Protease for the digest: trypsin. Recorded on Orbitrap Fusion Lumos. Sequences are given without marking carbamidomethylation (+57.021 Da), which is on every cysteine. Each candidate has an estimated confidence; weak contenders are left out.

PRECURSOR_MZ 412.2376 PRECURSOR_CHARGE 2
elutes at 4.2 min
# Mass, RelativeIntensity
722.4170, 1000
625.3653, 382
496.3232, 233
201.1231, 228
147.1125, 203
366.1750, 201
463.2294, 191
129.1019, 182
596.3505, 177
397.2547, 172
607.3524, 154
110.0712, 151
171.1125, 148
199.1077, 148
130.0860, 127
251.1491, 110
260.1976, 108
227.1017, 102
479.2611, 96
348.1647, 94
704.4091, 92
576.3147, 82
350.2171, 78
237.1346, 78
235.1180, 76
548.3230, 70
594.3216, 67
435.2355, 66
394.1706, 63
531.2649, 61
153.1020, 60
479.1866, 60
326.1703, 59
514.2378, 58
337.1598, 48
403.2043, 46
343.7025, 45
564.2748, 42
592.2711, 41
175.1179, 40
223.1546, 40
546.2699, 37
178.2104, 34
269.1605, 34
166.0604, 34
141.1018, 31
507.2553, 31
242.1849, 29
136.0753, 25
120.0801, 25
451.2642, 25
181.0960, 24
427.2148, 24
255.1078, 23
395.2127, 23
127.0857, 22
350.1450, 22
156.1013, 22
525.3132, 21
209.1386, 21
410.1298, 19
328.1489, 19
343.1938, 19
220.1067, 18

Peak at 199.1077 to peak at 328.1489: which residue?
The match is glutamate (E): gap 129.0412, residue mass 129.0426.

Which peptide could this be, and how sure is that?
TPEVHLK
Conf.: 99%

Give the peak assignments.
722.4170	y6+
625.3653	y5+
496.3232	y4+
147.1125	y1+
366.1750	internal EVH
463.2294	internal PEVH
129.1019	y1-H2O+
397.2547	y3+
607.3524	y5-H2O+
110.0712	H immonium
171.1125	a2+
199.1077	b2+
130.0860	y1-NH3+
251.1491	internal HL
260.1976	y2+
227.1017	internal PE
479.2611	internal EVHL
348.1647	internal EVH-H2O
704.4091	y6-H2O+
576.3147	internal PEVHL
350.2171	internal VHL
237.1346	internal VH
326.1703	internal PEV
564.2748	b5+
223.1546	internal HL-CO
546.2699	b5-H2O+
242.1849	y2-H2O+
181.0960	b2-H2O+
427.2148	b4+
209.1386	internal VH-CO
328.1489	b3+

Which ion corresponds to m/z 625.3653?
For m/z 625.3653, the assignment is y5+: the last 5 residues (EVHLK), charge 1+.

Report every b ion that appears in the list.
b2, b3, b4 and b5.

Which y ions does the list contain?
y1, y2, y3, y4, y5 and y6.